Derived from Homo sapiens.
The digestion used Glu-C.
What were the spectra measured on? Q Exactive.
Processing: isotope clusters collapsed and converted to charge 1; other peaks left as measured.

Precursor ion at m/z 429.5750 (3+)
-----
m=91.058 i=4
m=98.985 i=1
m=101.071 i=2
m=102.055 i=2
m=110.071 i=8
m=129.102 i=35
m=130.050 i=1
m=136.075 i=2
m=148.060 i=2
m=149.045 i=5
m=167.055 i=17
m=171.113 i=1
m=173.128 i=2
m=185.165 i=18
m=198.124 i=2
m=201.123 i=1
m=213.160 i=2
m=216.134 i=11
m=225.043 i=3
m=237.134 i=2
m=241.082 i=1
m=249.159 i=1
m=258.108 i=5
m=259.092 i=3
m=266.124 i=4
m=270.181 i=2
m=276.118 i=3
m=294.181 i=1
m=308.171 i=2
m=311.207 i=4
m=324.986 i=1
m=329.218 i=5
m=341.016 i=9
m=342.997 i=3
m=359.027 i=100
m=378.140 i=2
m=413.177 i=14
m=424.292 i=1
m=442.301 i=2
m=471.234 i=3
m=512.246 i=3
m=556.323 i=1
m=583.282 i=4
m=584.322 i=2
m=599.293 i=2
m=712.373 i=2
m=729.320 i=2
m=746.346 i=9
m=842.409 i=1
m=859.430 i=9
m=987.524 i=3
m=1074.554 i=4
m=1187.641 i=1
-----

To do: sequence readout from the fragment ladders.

At charge 3+, a precursor m/z of 429.5750 gives a neutral mass of 1285.703 Da.

From a start of water plus a proton (19.018), the y ions read from the C-terminal end:
y1 148.060: +129.042 = E
y2 276.118: +128.058 = Q
y3 413.177: +137.059 = H
y4 512.246: +99.069 = V
y5 583.282: +71.036 = A
y6 746.346: +163.064 = Y
y7 859.430: +113.084 = L/I
y8 987.524: +128.094 = K
y9 1074.554: +87.030 = S
y10 1187.641: +113.087 = L/I
How far from the last y ion to MH+? 99.07 = V

We match the spectrum to VISKLYAVHQE, calculated mass 1285.703 Da. These steps cannot tell L from I.

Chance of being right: 0.99
Marked peaks: y1 +E 148.060, y2 +Q 276.118, y3 +H 413.177, y4 +V 512.246, y5 +A 583.282, y6 +Y 746.346, y7 +L 859.430, y8 +K 987.524, y9 +S 1074.554, y10 +I 1187.641, b2 +VI 213.160, y1-H2O 130.050, y2-H2O 258.108, y2-NH3 259.092, y6-NH3 729.320, y7-NH3 842.409, a2 185.165, internal-AVH 308.171, internal-ISK-H2O 311.207, internal-ISK 329.218, internal-ISKL 442.301, internal-YAVH 471.234, imm(Q) 101.071, imm(E) 102.055, imm(H) 110.071, imm(Y) 136.075